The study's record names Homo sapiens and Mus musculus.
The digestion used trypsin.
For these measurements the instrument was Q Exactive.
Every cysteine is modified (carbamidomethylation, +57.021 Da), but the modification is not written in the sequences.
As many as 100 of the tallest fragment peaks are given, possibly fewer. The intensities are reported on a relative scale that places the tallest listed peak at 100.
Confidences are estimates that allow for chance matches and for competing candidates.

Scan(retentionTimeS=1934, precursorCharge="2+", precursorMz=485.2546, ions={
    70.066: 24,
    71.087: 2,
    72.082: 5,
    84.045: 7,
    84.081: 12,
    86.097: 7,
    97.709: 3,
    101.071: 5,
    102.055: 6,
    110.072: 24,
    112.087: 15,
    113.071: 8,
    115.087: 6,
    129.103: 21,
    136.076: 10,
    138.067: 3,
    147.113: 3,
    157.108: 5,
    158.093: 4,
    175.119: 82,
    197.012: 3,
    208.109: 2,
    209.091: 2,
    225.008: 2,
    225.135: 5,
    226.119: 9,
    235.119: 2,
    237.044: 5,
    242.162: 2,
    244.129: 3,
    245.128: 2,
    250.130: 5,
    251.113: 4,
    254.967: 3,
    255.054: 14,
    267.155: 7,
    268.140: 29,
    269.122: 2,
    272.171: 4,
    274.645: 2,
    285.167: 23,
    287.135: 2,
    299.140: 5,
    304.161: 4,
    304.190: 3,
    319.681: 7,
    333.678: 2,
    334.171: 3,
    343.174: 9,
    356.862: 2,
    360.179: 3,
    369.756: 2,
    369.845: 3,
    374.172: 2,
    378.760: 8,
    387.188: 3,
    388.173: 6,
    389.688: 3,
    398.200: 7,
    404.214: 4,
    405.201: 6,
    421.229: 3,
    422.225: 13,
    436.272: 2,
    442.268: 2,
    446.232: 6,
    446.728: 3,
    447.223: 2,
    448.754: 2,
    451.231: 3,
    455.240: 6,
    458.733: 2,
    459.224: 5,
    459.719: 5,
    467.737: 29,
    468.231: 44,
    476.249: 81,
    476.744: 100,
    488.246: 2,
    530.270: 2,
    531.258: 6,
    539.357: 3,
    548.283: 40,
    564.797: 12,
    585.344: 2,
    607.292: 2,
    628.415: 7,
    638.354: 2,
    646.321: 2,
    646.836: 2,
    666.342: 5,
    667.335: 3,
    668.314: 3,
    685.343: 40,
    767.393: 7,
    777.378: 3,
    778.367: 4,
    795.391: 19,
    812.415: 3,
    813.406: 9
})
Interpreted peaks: y1 +R (175.119); y2 +E (304.161); y3 +F (451.231); y4 +P (548.283); y4(2+) (274.645); y5 +H (685.343); y5(2+) (343.174); y6(2+) +R (421.229); b2 +QR (285.167); b3 +H (422.225); b5 +PF (666.342); b5(2+) (333.678); b6 +E (795.391); b6(2+) (398.200); y1-H2O (157.108); y1-NH3 (158.093); y2-NH3 (287.135); y4-H2O (530.270); y4-NH3 (531.258); y5-H2O (667.335); y5-NH3 (668.314); y5-H2O(2+) (334.171); b2-H2O (267.155); b2-NH3 (268.140); b3-H2O (404.214); b3-NH3 (405.201); b6-H2O (777.378); b6-NH3 (778.367); b6-NH3(2+) (389.688); a1 (101.071); a5 (638.354); a6 (767.393); p-H2O(2+) (476.249); p-NH3(2+) (476.744); HP internal (235.119); PF internal (245.128); PFE internal (374.172); Imm-P (70.066); Imm-E-H2O (84.045); Imm-E (102.055); Imm-H (110.072); Imm-R-NH3 (112.087)
Sequence: QRHPFER - near certain, 99%
Mods: none | Share of listed intensity explained: 64% | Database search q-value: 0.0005 | Precursor neutral mass: 968.495 Da | Peptide ends: one end was not made by the enzyme | Order taken from the database: none